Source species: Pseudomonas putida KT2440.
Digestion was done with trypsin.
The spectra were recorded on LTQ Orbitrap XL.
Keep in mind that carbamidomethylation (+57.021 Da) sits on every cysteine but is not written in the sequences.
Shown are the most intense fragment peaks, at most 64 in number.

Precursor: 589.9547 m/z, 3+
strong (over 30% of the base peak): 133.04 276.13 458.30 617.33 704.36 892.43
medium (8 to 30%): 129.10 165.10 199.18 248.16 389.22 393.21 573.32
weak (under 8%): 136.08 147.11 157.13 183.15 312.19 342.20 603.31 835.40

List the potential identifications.
FQIIDVCGMMDPITK, 99%

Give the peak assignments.
* 129.10 = y(1)-18
* 133.04 = imm(C(cam))
* 147.11 = y(1)
* 248.16 = y(2)
* 276.13 = b(2)
* 312.19 = internal PIT
* 342.20 = internal IID
* 389.22 = b(3)
* 458.30 = y(4)
* 573.32 = y(5)
* 617.33 = b(5)
* 704.36 = y(6)
* 835.40 = y(7)
* 892.43 = y(8)

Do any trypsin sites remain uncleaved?
Count: 0.

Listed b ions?
b2, b3 and b5.

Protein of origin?
Acetolactate synthase (PP_1157, Q877U6), residues 110 to 124.